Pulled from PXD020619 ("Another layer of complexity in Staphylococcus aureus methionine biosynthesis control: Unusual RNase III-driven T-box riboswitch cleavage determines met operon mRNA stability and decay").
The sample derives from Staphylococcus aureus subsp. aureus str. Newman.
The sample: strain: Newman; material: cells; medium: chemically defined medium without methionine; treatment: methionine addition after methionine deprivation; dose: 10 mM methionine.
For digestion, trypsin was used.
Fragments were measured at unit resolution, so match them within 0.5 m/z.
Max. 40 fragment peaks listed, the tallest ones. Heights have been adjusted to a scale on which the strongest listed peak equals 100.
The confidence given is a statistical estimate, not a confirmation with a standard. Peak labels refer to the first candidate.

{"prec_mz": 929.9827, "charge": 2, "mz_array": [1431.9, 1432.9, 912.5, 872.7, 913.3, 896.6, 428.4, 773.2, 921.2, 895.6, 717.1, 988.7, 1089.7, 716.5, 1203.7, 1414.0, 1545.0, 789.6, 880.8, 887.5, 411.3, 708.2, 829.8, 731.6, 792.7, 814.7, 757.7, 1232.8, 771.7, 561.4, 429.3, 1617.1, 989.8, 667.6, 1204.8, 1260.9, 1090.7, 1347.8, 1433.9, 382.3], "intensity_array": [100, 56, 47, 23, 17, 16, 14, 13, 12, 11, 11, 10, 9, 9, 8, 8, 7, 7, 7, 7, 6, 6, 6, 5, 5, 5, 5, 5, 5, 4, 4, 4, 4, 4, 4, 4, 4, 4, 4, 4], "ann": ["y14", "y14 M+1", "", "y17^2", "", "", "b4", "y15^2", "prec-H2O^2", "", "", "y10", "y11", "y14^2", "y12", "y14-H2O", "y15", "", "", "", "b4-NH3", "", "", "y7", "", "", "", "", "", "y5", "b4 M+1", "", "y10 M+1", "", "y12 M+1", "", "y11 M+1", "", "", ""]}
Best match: DKALPMNTGAEAVETALK, firm, 99%
Modified residues: none | Backbone bonds with an ion: 8 of 17 | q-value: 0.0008 | Species: Staphylococcus aureus | Observed mass: 1857.951 Da